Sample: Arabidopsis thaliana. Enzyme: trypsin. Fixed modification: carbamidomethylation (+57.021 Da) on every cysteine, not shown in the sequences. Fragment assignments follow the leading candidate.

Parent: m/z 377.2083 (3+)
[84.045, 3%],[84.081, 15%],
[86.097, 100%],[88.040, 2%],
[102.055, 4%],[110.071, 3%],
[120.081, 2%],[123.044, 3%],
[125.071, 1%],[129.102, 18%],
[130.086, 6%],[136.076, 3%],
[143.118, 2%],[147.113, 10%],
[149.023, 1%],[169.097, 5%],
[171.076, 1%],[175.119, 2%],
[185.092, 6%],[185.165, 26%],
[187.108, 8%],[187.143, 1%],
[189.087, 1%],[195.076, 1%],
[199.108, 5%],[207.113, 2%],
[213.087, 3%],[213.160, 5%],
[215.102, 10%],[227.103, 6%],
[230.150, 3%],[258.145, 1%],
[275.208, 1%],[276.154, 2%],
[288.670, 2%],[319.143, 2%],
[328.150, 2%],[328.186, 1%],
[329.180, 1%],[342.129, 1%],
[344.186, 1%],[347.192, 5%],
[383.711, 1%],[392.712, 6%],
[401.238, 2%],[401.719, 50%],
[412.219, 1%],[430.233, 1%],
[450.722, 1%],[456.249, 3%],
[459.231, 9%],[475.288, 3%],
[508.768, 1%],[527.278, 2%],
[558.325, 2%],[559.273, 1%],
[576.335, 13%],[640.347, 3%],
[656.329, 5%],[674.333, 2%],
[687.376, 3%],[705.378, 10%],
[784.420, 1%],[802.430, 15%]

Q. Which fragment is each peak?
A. {"immonium E-H2O": 84.045, "immonium K-NH3": 84.081, "immonium L/I": 86.097, "immonium D": 88.040, "immonium E": 102.055, "y1-H2O": 129.102, "y1-NH3": 130.086, "y1": 147.113, "internal DP-CO": 185.092, "a2": 185.165, "internal VD-CO": 187.108, "internal PE-CO": 199.108, "internal DP": 213.087, "b2": 213.160, "internal VD": 215.102, "internal PE": 227.103, "internal TK": 230.150, "y2-H2O": 258.145, "y2": 276.154, "y5++": 288.670, "internal PET": 328.150, "b3": 328.186, "y3-H2O": 329.180, "internal DPE": 342.129, "y6-H2O++": 344.186, "y3": 347.192, "y7-H2O++": 392.712, "y7++": 401.719, "internal ETKA": 430.233, "y8-NH3++": 450.722, "y8++": 459.231, "y4": 475.288, "y9++": 508.768, "y5-H2O": 558.325, "y5": 576.335, "internal PETKAE": 656.329, "y6": 705.378, "y7-H2O": 784.420, "y7": 802.430}

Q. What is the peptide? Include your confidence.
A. IVDPETKAEK
Reliability: near certain